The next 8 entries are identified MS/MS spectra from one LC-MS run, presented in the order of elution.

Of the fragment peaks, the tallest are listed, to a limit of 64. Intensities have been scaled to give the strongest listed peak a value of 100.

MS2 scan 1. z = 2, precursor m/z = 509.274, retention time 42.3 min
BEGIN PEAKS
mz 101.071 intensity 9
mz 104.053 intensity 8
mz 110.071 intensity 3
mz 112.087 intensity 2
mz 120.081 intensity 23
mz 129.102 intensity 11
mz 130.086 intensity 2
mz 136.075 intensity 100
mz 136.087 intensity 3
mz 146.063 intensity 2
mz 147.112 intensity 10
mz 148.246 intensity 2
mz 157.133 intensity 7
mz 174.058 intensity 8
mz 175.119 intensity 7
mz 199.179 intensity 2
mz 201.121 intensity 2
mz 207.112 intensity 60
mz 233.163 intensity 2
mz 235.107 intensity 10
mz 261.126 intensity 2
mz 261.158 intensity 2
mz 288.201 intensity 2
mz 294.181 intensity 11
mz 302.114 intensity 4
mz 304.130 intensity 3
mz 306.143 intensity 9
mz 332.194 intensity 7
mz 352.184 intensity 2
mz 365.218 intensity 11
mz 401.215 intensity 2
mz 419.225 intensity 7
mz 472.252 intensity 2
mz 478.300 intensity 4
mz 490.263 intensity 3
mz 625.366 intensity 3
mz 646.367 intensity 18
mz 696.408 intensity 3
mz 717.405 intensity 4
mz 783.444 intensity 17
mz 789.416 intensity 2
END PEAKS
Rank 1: AYSAFLAFK
Conf.: high
Competing matches: -
Peaks accounted for:
BEGIN PEAKS
mz 101.071 intensity 9 ?
mz 104.053 intensity 8 ?
mz 110.071 intensity 3 ?
mz 112.087 intensity 2 ?
mz 120.081 intensity 23 imm F
mz 129.102 intensity 11 y1-H2O
mz 130.086 intensity 2 y1-NH3
mz 136.075 intensity 100 imm Y
mz 136.087 intensity 3 ?
mz 146.063 intensity 2 ?
mz 147.112 intensity 10 y1
mz 148.246 intensity 2 ?
mz 157.133 intensity 7 ?
mz 174.058 intensity 8 ?
mz 175.119 intensity 7 ?
mz 199.179 intensity 2 ?
mz 201.121 intensity 2 ?
mz 207.112 intensity 60 a2
mz 233.163 intensity 2 internal FL-CO
mz 235.107 intensity 10 b2
mz 261.126 intensity 2 ?
mz 261.158 intensity 2 internal FL
mz 288.201 intensity 2 ?
mz 294.181 intensity 11 y2
mz 302.114 intensity 4 ?
mz 304.130 intensity 3 b3-H2O
mz 306.143 intensity 9 internal SAF
mz 332.194 intensity 7 internal AFL
mz 352.184 intensity 2 ?
mz 365.218 intensity 11 y3
mz 401.215 intensity 2 ?
mz 419.225 intensity 7 internal SAFL
mz 472.252 intensity 2 ?
mz 478.300 intensity 4 y4
mz 490.263 intensity 3 ?
mz 625.366 intensity 3 y5
mz 646.367 intensity 18 ?
mz 696.408 intensity 3 y6
mz 717.405 intensity 4 ?
mz 783.444 intensity 17 y7
mz 789.416 intensity 2 ?
END PEAKS

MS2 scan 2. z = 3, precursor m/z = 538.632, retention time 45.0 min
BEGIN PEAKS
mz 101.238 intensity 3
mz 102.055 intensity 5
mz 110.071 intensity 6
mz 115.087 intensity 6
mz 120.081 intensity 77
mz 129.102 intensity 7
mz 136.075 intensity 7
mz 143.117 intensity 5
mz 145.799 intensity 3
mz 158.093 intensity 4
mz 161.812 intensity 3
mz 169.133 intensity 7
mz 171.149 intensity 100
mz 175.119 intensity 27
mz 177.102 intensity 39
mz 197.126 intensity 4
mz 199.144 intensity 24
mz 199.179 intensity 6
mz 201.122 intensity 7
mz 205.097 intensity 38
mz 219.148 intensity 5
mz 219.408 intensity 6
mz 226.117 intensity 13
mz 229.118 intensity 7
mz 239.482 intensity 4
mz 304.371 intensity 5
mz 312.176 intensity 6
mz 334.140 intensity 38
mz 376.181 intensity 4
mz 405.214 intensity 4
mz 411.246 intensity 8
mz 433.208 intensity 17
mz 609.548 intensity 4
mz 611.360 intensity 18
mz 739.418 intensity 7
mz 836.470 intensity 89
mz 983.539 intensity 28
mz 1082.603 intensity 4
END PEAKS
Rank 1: VVGFEVFPQSLVHR
Conf.: high
Competing matches: -
Peaks accounted for:
BEGIN PEAKS
mz 101.238 intensity 3 ?
mz 102.055 intensity 5 imm E
mz 110.071 intensity 6 imm H
mz 115.087 intensity 6 ?
mz 120.081 intensity 77 imm F
mz 129.102 intensity 7 ?
mz 136.075 intensity 7 ?
mz 143.117 intensity 5 ?
mz 145.799 intensity 3 ?
mz 158.093 intensity 4 y1-NH3
mz 161.812 intensity 3 ?
mz 169.133 intensity 7 ?
mz 171.149 intensity 100 a2
mz 175.119 intensity 27 y1
mz 177.102 intensity 39 internal GF-CO
mz 197.126 intensity 4 ?
mz 199.144 intensity 24 b2
mz 199.179 intensity 6 ?
mz 201.122 intensity 7 internal SL
mz 205.097 intensity 38 internal GF
mz 219.148 intensity 5 ?
mz 219.408 intensity 6 ?
mz 226.117 intensity 13 internal PQ
mz 229.118 intensity 7 internal EV
mz 239.482 intensity 4 ?
mz 304.371 intensity 5 ?
mz 312.176 intensity 6 y2
mz 334.140 intensity 38 internal GFE
mz 376.181 intensity 4 ?
mz 405.214 intensity 4 ?
mz 411.246 intensity 8 y3
mz 433.208 intensity 17 internal VGFE
mz 609.548 intensity 4 ?
mz 611.360 intensity 18 y5
mz 739.418 intensity 7 y6
mz 836.470 intensity 89 y7
mz 983.539 intensity 28 y8
mz 1082.603 intensity 4 y9
END PEAKS

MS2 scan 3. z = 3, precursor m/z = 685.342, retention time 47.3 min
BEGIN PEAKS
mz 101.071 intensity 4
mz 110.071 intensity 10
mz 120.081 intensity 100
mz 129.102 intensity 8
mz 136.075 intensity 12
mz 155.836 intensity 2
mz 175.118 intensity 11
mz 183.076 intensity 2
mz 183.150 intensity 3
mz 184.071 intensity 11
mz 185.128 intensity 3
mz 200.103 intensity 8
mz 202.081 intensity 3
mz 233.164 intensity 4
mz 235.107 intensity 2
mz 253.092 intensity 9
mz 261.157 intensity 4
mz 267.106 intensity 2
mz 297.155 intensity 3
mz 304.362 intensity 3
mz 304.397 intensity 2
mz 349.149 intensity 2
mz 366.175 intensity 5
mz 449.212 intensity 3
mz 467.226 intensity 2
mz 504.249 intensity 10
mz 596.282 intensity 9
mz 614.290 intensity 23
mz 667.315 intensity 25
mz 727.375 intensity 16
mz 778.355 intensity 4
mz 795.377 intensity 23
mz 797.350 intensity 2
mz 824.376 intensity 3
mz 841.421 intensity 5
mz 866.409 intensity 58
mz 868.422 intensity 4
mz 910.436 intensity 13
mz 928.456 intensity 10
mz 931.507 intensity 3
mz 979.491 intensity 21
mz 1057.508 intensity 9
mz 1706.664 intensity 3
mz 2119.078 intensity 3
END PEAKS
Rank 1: HDITFINSFIAQYNSGAR
Conf.: high
Competing matches: -
Peaks accounted for:
BEGIN PEAKS
mz 101.071 intensity 4 imm Q
mz 110.071 intensity 10 imm H
mz 120.081 intensity 100 imm F
mz 129.102 intensity 8 ?
mz 136.075 intensity 12 imm Y
mz 155.836 intensity 2 ?
mz 175.118 intensity 11 y1
mz 183.076 intensity 2 ?
mz 183.150 intensity 3 ?
mz 184.071 intensity 11 internal NS-H2O
mz 185.128 intensity 3 internal IA
mz 200.103 intensity 8 internal AQ
mz 202.081 intensity 3 internal NS
mz 233.164 intensity 4 internal FI-CO
mz 235.107 intensity 2 internal SF
mz 253.092 intensity 9 b2
mz 261.157 intensity 4 internal FI
mz 267.106 intensity 2 ?
mz 297.155 intensity 3 ?
mz 304.362 intensity 3 ?
mz 304.397 intensity 2 ?
mz 349.149 intensity 2 internal NSF
mz 366.175 intensity 5 b3
mz 449.212 intensity 3 b4-H2O
mz 467.226 intensity 2 b4
mz 504.249 intensity 10 y5
mz 596.282 intensity 9 b5-H2O
mz 614.290 intensity 23 b5
mz 667.315 intensity 25 y6
mz 727.375 intensity 16 b6
mz 778.355 intensity 4 y7-NH3
mz 795.377 intensity 23 y7
mz 797.350 intensity 2 ?
mz 824.376 intensity 3 ?
mz 841.421 intensity 5 b7
mz 866.409 intensity 58 y8
mz 868.422 intensity 4 ?
mz 910.436 intensity 13 b8-H2O
mz 928.456 intensity 10 b8
mz 931.507 intensity 3 ?
mz 979.491 intensity 21 y9
mz 1057.508 intensity 9 b9-H2O
mz 1706.664 intensity 3 ?
mz 2119.078 intensity 3 ?
END PEAKS

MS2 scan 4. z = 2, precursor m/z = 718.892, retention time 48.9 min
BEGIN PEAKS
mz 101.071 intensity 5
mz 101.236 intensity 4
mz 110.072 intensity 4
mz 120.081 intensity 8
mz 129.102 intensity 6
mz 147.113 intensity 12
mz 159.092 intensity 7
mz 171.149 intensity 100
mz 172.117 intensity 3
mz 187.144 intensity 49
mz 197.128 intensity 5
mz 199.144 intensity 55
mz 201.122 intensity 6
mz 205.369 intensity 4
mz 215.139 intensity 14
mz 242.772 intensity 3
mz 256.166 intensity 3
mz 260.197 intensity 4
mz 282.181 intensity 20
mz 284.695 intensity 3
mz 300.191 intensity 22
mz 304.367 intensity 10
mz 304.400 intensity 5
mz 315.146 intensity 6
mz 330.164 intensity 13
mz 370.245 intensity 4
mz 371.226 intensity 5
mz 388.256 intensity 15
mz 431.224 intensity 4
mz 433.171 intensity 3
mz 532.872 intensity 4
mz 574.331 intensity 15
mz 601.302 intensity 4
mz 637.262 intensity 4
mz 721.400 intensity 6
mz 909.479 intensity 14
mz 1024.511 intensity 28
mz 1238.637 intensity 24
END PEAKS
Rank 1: VVTLDTSFWQLK
Conf.: high
Competing matches: -
Peaks accounted for:
BEGIN PEAKS
mz 101.071 intensity 5 imm Q
mz 101.236 intensity 4 ?
mz 110.072 intensity 4 ?
mz 120.081 intensity 8 imm F
mz 129.102 intensity 6 y1-H2O
mz 147.113 intensity 12 y1
mz 159.092 intensity 7 imm W
mz 171.149 intensity 100 a2
mz 172.117 intensity 3 ?
mz 187.144 intensity 49 internal TL-CO
mz 197.128 intensity 5 internal TL-H2O
mz 199.144 intensity 55 b2
mz 201.122 intensity 6 internal VT
mz 205.369 intensity 4 ?
mz 215.139 intensity 14 internal TL
mz 242.772 intensity 3 ?
mz 256.166 intensity 3 ?
mz 260.197 intensity 4 y2
mz 282.181 intensity 20 b3-H2O
mz 284.695 intensity 3 ?
mz 300.191 intensity 22 b3
mz 304.367 intensity 10 ?
mz 304.400 intensity 5 ?
mz 315.146 intensity 6 internal WQ
mz 330.164 intensity 13 internal TLD
mz 370.245 intensity 4 y3-H2O
mz 371.226 intensity 5 y3-NH3
mz 388.256 intensity 15 y3
mz 431.224 intensity 4 ?
mz 433.171 intensity 3 ?
mz 532.872 intensity 4 ?
mz 574.331 intensity 15 y4
mz 601.302 intensity 4 ?
mz 637.262 intensity 4 ?
mz 721.400 intensity 6 y5
mz 909.479 intensity 14 y7
mz 1024.511 intensity 28 y8
mz 1238.637 intensity 24 y10
END PEAKS

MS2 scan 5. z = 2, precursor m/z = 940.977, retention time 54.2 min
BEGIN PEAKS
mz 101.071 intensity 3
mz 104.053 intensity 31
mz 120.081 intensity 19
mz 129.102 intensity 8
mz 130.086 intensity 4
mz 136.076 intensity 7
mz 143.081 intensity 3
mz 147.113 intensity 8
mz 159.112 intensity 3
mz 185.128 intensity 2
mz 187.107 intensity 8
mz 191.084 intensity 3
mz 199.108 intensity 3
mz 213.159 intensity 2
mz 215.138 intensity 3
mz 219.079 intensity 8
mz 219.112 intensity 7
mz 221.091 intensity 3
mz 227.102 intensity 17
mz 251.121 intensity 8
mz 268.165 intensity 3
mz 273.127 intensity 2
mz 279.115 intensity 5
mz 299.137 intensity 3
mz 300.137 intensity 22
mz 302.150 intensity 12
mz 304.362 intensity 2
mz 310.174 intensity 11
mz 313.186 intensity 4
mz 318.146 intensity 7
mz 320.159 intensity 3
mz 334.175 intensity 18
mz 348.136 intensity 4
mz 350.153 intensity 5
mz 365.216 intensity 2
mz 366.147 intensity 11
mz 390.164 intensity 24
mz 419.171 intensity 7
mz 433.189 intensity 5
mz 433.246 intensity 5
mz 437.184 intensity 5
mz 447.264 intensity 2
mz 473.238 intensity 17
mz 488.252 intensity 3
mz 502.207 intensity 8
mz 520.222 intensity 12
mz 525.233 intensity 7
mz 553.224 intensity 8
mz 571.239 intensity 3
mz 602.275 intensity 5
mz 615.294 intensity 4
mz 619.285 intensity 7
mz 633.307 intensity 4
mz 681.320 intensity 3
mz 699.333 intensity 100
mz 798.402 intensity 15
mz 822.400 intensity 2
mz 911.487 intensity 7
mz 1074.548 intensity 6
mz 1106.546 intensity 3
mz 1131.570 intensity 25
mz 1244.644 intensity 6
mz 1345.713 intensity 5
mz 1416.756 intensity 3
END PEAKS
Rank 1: VSMFATIGYIVPEYYK
Conf.: high
Competing matches: -
Peaks accounted for:
BEGIN PEAKS
mz 101.071 intensity 3 ?
mz 104.053 intensity 31 imm M
mz 120.081 intensity 19 imm F
mz 129.102 intensity 8 y1-H2O
mz 130.086 intensity 4 y1-NH3
mz 136.076 intensity 7 imm Y
mz 143.081 intensity 3 ?
mz 147.113 intensity 8 y1
mz 159.112 intensity 3 a2
mz 185.128 intensity 2 ?
mz 187.107 intensity 8 b2
mz 191.084 intensity 3 internal SM-CO
mz 199.108 intensity 3 internal PE-CO
mz 213.159 intensity 2 internal IV
mz 215.138 intensity 3 internal TI
mz 219.079 intensity 8 internal SM
mz 219.112 intensity 7 internal FA
mz 221.091 intensity 3 internal GY
mz 227.102 intensity 17 internal PE
mz 251.121 intensity 8 internal MF-CO
mz 268.165 intensity 3 ?
mz 273.127 intensity 2 ?
mz 279.115 intensity 5 internal MF
mz 299.137 intensity 3 ?
mz 300.137 intensity 22 b3-H2O
mz 302.150 intensity 12 internal FAT-H2O
mz 304.362 intensity 2 ?
mz 310.174 intensity 11 y2
mz 313.186 intensity 4 ?
mz 318.146 intensity 7 b3
mz 320.159 intensity 3 internal FAT
mz 334.175 intensity 18 internal IGY
mz 348.136 intensity 4 internal SMF-H2O
mz 350.153 intensity 5 internal MFA
mz 365.216 intensity 2 ?
mz 366.147 intensity 11 internal SMF
mz 390.164 intensity 24 internal PEY
mz 419.171 intensity 7 ?
mz 433.189 intensity 5 ?
mz 433.246 intensity 5 internal FATI
mz 437.184 intensity 5 internal SMFA
mz 447.264 intensity 2 ?
mz 473.238 intensity 17 y3
mz 488.252 intensity 3 ?
mz 502.207 intensity 8 ?
mz 520.222 intensity 12 ?
mz 525.233 intensity 7 ?
mz 553.224 intensity 8 internal PEYY
mz 571.239 intensity 3 ?
mz 602.275 intensity 5 y4
mz 615.294 intensity 4 ?
mz 619.285 intensity 7 b6-H2O
mz 633.307 intensity 4 ?
mz 681.320 intensity 3 y5-H2O
mz 699.333 intensity 100 y5
mz 798.402 intensity 15 y6
mz 822.400 intensity 2 ?
mz 911.487 intensity 7 y7
mz 1074.548 intensity 6 y8
mz 1106.546 intensity 3 ?
mz 1131.570 intensity 25 y9
mz 1244.644 intensity 6 y10
mz 1345.713 intensity 5 y11
mz 1416.756 intensity 3 ?
END PEAKS

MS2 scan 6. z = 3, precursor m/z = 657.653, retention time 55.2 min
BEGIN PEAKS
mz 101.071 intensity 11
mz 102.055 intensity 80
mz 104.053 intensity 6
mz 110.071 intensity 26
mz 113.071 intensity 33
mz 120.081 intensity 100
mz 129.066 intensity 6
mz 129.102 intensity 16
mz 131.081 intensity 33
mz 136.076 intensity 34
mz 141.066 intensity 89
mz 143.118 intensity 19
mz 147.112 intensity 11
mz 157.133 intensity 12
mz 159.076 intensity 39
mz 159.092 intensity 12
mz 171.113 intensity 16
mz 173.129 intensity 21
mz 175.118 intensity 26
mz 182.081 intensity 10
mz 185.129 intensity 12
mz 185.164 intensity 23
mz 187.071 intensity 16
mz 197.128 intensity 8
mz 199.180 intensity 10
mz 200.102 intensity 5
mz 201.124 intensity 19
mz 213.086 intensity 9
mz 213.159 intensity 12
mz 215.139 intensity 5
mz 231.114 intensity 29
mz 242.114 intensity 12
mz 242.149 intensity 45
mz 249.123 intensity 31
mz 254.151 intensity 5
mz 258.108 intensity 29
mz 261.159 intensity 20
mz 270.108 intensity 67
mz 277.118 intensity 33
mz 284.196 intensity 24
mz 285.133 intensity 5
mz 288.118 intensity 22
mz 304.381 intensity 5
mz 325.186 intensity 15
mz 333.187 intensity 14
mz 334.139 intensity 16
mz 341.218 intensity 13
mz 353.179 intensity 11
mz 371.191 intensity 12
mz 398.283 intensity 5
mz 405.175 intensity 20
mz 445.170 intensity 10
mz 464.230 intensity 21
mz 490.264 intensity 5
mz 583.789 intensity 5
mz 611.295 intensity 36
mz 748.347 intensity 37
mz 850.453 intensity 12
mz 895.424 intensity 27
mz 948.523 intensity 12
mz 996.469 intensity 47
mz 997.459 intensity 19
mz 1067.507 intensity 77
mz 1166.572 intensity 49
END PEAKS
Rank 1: GTEFEGAIVATFHFMASR
Conf.: high
Competing matches: -
Peaks accounted for:
BEGIN PEAKS
mz 101.071 intensity 11 internal GA-CO
mz 102.055 intensity 80 imm E
mz 104.053 intensity 6 imm M
mz 110.071 intensity 26 imm H
mz 113.071 intensity 33 ?
mz 120.081 intensity 100 imm F
mz 129.066 intensity 6 internal GA
mz 129.102 intensity 16 ?
mz 131.081 intensity 33 a2
mz 136.076 intensity 34 ?
mz 141.066 intensity 89 b2-H2O
mz 143.118 intensity 19 internal VA-CO
mz 147.112 intensity 11 ?
mz 157.133 intensity 12 internal AI-CO
mz 159.076 intensity 39 b2
mz 159.092 intensity 12 ?
mz 171.113 intensity 16 internal VA
mz 173.129 intensity 21 ?
mz 175.118 intensity 26 y1
mz 182.081 intensity 10 ?
mz 185.129 intensity 12 internal AI
mz 185.164 intensity 23 internal IV-CO
mz 187.071 intensity 16 internal EG
mz 197.128 intensity 8 ?
mz 199.180 intensity 10 ?
mz 200.102 intensity 5 ?
mz 201.124 intensity 19 ?
mz 213.086 intensity 9 ?
mz 213.159 intensity 12 internal IV
mz 215.139 intensity 5 ?
mz 231.114 intensity 29 internal TF-H2O
mz 242.114 intensity 12 ?
mz 242.149 intensity 45 internal GAI
mz 249.123 intensity 31 internal TF
mz 254.151 intensity 5 ?
mz 258.108 intensity 29 internal EGA
mz 261.159 intensity 20 ?
mz 270.108 intensity 67 b3-H2O
mz 277.118 intensity 33 internal EF
mz 284.196 intensity 24 internal AIV
mz 285.133 intensity 5 internal FH
mz 288.118 intensity 22 b3
mz 304.381 intensity 5 ?
mz 325.186 intensity 15 ?
mz 333.187 intensity 14 y3
mz 334.139 intensity 16 internal FEG
mz 341.218 intensity 13 internal GAIV
mz 353.179 intensity 11 ?
mz 371.191 intensity 12 internal EGAI
mz 398.283 intensity 5 ?
mz 405.175 intensity 20 internal FEGA
mz 445.170 intensity 10 ?
mz 464.230 intensity 21 y4
mz 490.264 intensity 5 ?
mz 583.789 intensity 5 y10^2
mz 611.295 intensity 36 y5
mz 748.347 intensity 37 y6
mz 850.453 intensity 12 ?
mz 895.424 intensity 27 y7
mz 948.523 intensity 12 ?
mz 996.469 intensity 47 y8
mz 997.459 intensity 19 ?
mz 1067.507 intensity 77 y9
mz 1166.572 intensity 49 y10
END PEAKS

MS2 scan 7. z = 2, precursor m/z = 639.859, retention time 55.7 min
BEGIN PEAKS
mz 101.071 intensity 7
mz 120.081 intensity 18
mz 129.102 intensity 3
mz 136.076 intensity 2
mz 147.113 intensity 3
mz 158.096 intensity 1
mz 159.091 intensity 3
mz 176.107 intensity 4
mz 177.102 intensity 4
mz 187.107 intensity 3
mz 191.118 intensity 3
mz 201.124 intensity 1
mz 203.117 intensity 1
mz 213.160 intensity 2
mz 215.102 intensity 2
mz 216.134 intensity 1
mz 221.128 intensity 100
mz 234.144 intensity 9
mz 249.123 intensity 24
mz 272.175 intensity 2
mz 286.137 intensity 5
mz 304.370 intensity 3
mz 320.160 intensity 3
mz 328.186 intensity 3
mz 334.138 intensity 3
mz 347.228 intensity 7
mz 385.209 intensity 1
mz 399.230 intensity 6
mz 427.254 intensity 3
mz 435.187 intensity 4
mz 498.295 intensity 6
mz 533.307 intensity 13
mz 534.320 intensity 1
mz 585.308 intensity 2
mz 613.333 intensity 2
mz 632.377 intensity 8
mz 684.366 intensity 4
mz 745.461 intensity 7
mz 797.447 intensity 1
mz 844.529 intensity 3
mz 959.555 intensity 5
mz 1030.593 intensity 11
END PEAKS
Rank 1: TFADVIVWLSK
Conf.: high
Competing matches: -
Peaks accounted for:
BEGIN PEAKS
mz 101.071 intensity 7 ?
mz 120.081 intensity 18 imm F
mz 129.102 intensity 3 y1-H2O
mz 136.076 intensity 2 ?
mz 147.113 intensity 3 y1
mz 158.096 intensity 1 ?
mz 159.091 intensity 3 imm W
mz 176.107 intensity 4 ?
mz 177.102 intensity 4 ?
mz 187.107 intensity 3 internal DV-CO
mz 191.118 intensity 3 ?
mz 201.124 intensity 1 internal LS
mz 203.117 intensity 1 ?
mz 213.160 intensity 2 internal VI
mz 215.102 intensity 2 internal DV
mz 216.134 intensity 1 y2-H2O
mz 221.128 intensity 100 a2
mz 234.144 intensity 9 y2
mz 249.123 intensity 24 b2
mz 272.175 intensity 2 ?
mz 286.137 intensity 5 ?
mz 304.370 intensity 3 ?
mz 320.160 intensity 3 b3
mz 328.186 intensity 3 internal DVI
mz 334.138 intensity 3 internal FAD
mz 347.228 intensity 7 y3
mz 385.209 intensity 1 ?
mz 399.230 intensity 6 ?
mz 427.254 intensity 3 internal DVIV
mz 435.187 intensity 4 b4
mz 498.295 intensity 6 ?
mz 533.307 intensity 13 y4
mz 534.320 intensity 1 ?
mz 585.308 intensity 2 ?
mz 613.333 intensity 2 ?
mz 632.377 intensity 8 y5
mz 684.366 intensity 4 ?
mz 745.461 intensity 7 y6
mz 797.447 intensity 1 ?
mz 844.529 intensity 3 y7
mz 959.555 intensity 5 y8
mz 1030.593 intensity 11 y9
END PEAKS

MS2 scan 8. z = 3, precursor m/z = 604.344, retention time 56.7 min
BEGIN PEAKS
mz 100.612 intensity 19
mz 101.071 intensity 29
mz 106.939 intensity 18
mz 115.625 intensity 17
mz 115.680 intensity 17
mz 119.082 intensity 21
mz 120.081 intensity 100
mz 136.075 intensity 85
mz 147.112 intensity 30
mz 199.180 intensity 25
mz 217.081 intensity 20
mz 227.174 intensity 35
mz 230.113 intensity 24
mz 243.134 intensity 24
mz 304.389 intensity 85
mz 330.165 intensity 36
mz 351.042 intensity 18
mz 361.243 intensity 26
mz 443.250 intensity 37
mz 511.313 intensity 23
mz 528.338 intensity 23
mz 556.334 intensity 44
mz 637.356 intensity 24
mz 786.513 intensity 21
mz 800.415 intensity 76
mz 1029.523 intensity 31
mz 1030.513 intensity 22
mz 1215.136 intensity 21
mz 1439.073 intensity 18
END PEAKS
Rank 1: ISELLLITQYFETLK
Conf.: high
Competing matches: -
Peaks accounted for:
BEGIN PEAKS
mz 100.612 intensity 19 ?
mz 101.071 intensity 29 imm Q
mz 106.939 intensity 18 ?
mz 115.625 intensity 17 ?
mz 115.680 intensity 17 ?
mz 119.082 intensity 21 ?
mz 120.081 intensity 100 imm F
mz 136.075 intensity 85 imm Y
mz 147.112 intensity 30 y1
mz 199.180 intensity 25 internal LL-CO
mz 217.081 intensity 20 internal SE
mz 227.174 intensity 35 internal LL
mz 230.113 intensity 24 internal TQ
mz 243.134 intensity 24 internal EL
mz 304.389 intensity 85 ?
mz 330.165 intensity 36 b3
mz 351.042 intensity 18 ?
mz 361.243 intensity 26 y3
mz 443.250 intensity 37 b4
mz 511.313 intensity 23 ?
mz 528.338 intensity 23 a5
mz 556.334 intensity 44 b5
mz 637.356 intensity 24 y5
mz 786.513 intensity 21 ?
mz 800.415 intensity 76 y6
mz 1029.523 intensity 31 y8
mz 1030.513 intensity 22 ?
mz 1215.136 intensity 21 ?
mz 1439.073 intensity 18 ?
END PEAKS

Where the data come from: Taxon: Prorocentrum donghaiense. Sample conditions: material: cells (field phytoplankton); setting: coastal sea, dinoflagellate bloom area; extract: tryptic peptides, high-pH reversed-phase fraction. Protease: trypsin. Peptides were fragmented with HCD and the spectra were recorded on Q Exactive HF.